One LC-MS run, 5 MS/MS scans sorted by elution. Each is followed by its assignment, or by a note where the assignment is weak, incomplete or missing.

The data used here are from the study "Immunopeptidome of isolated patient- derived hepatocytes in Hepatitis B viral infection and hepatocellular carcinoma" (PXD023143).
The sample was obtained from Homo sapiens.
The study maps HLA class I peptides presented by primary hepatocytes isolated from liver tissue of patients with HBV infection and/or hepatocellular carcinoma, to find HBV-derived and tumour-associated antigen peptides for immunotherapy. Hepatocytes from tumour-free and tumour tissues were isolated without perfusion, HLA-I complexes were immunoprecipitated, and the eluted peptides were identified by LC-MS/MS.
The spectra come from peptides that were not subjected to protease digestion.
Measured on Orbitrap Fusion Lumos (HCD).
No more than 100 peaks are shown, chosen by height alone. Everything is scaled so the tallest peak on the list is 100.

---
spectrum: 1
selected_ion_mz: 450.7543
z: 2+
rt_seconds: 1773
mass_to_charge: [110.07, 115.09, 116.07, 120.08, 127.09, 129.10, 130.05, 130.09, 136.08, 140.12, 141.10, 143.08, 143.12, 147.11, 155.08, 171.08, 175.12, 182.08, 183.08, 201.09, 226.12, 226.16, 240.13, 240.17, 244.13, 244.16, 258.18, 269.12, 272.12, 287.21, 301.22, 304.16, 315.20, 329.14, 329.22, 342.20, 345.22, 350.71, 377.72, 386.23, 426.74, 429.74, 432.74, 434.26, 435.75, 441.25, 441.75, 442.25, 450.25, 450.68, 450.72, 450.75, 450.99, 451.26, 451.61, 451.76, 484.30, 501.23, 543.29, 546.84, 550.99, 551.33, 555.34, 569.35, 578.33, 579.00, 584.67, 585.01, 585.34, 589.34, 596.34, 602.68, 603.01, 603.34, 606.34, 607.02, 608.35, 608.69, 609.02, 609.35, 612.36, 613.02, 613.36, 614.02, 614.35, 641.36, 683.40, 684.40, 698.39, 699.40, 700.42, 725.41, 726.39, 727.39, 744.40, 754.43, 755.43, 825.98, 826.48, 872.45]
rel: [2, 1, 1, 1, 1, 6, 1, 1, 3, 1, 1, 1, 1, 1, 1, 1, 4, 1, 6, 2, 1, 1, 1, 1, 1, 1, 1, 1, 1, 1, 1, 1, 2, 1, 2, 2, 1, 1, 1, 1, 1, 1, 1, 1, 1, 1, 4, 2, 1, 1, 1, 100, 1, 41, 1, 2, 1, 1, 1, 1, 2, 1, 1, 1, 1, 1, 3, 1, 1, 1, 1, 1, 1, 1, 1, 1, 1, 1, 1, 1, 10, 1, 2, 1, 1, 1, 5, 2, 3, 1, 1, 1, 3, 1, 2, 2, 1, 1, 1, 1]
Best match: [Acetyl]-SAAGARGLR (strong)
Chemical formula: C36H65N15O12 | Precursor mass error: +0.4 ppm | Intensity explained: 75% | Cleavages seen: 6 of 8 | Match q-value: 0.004
Peak labels:
450.75  precursor^2
451.26  precursor^2 13C
612.36  y6-NH3
183.08  b2-H2O
683.40  y7-NH3
441.75  precursor-H2O^2
175.12  y1
698.39  a8
726.39  b8
613.36  y6-NH3 13C
442.25  precursor-H2O^2 13C
451.76  precursor^2 13C2
201.09  b2
342.20  y7-NH3^2
754.43  y8-NH3
684.40  y7-NH3 13C
272.12  b3
345.22  y3
555.34  y5-NH3
377.72  y8-NH3^2
484.30  y4-NH3
727.39  b8 13C
329.14  b4
386.23  y8^2
699.40  a8 13C
130.05  b1
700.42  y7
350.71  y7^2
244.13  a3
755.43  y8-NH3 13C

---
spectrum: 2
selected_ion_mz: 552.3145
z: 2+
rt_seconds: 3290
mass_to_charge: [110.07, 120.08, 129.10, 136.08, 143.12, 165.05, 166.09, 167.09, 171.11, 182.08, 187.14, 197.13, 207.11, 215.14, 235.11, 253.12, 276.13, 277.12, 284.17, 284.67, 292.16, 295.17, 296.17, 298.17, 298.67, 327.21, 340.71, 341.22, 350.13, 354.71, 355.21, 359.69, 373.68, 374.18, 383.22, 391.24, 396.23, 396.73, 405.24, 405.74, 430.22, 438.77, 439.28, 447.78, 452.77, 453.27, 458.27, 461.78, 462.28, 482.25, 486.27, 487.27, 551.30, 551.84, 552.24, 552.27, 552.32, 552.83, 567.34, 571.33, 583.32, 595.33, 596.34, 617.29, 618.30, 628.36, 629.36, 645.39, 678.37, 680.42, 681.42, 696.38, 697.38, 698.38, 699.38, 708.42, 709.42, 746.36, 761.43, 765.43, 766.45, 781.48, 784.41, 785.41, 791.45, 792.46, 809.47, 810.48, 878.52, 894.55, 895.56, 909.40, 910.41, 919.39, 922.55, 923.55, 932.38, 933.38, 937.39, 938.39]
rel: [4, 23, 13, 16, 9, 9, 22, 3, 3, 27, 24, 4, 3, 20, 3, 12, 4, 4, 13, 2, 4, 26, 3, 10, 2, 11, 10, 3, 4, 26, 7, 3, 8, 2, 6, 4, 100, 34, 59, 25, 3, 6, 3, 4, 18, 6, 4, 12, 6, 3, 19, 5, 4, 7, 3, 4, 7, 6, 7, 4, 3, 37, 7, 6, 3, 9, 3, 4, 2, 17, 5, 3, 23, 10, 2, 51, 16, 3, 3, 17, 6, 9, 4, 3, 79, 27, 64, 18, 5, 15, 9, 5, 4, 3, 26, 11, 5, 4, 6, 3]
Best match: HRSTIITLY (strong)
Chemical formula: C50H82N14O14 | Precursor mass error: +0.9 ppm | Intensity explained: 67% | Cleavages seen: 5 of 8 | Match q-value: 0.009
Peak labels:
396.23  b7-H2O^2
791.45  b7-H2O
809.47  b7
405.24  b7^2
708.42  b6
595.33  b5
396.73  b7-H2O^2 13C
182.08  y1
792.46  b7-H2O 13C
295.17  y2
354.71  b6^2
922.55  b8
405.74  b7^2 13C
187.14  TI-CO internal
215.14  TI internal
452.77  b8-H2O^2
810.48  b7 13C
680.42  a6
709.42  b6 13C
136.08  imm. Y
894.55  a8
461.78  b8^2
923.55  b8 13C
298.17  b5^2
895.56  a8 13C
355.21  b6^2 13C
596.34  b5 13C
567.34  a5
453.27  b8-H2O^2 13C
462.28  b8^2 13C
681.42  a6 13C
458.27  RSTI internal
110.07  imm. H
197.13  TI-H2O internal
482.25  b4
296.17  y2 13C
298.67  b5^2 13C

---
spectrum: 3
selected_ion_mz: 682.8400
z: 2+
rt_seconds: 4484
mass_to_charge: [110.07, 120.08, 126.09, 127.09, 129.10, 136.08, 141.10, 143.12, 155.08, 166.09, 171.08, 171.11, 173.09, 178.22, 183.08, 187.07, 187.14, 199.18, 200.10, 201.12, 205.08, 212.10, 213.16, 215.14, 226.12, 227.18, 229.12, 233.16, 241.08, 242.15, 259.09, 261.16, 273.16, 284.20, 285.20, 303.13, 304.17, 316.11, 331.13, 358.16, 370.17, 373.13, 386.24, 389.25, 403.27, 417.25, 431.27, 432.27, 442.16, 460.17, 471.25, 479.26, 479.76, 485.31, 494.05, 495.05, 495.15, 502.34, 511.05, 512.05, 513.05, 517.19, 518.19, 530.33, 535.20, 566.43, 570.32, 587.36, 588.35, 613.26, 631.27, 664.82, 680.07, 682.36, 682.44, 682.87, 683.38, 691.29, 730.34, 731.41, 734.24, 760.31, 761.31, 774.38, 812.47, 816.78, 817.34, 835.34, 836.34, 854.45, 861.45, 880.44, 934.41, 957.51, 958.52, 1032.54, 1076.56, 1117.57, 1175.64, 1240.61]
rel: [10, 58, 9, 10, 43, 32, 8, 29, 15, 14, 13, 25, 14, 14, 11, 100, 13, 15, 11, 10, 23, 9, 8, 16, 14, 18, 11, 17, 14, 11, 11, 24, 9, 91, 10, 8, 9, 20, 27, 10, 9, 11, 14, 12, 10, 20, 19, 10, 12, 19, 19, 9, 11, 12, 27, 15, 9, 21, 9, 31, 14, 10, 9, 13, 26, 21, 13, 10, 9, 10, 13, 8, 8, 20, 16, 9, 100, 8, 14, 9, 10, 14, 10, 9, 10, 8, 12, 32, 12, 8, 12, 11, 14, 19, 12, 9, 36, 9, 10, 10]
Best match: unknown

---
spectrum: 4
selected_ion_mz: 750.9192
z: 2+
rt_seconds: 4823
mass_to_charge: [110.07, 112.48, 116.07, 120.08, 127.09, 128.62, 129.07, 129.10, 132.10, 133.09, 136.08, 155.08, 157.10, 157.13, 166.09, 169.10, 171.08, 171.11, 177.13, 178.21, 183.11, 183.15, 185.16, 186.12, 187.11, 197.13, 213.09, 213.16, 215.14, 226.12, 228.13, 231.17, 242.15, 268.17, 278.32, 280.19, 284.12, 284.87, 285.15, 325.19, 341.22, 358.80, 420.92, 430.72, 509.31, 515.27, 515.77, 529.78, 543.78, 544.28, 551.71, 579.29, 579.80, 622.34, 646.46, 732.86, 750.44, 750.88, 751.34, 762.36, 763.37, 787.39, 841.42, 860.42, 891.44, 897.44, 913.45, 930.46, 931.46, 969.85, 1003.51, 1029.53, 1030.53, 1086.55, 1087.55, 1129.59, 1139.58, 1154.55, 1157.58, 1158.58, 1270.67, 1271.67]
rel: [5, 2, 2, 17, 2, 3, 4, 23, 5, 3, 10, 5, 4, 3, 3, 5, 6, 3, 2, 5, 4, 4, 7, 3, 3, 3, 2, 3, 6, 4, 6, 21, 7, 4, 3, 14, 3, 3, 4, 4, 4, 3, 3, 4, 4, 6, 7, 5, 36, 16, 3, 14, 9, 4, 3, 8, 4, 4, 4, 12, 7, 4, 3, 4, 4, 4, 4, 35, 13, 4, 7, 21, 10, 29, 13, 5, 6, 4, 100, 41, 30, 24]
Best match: QIVHQASAGHQIIV (moderate)
Peak labels:
1157.58  b11
1158.58  b11 13C
1270.67  b12
1271.67  b12 13C
231.17  y2
1029.53  b10
579.29  b11^2
1030.53  b10 13C
579.80  b11^2 13C
515.77  b10^2 13C
242.15  b2
515.27  b10^2
1139.58  b11-H2O
110.07  imm. H
1129.59  a11
341.22  b3
213.16  y2-H2O

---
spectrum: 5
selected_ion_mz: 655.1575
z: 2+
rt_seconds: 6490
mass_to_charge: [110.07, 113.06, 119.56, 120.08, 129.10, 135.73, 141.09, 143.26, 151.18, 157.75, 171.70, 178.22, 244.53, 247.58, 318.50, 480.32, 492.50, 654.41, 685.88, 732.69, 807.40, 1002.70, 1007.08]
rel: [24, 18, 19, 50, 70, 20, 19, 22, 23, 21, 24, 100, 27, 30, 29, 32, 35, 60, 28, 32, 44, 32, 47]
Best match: unidentified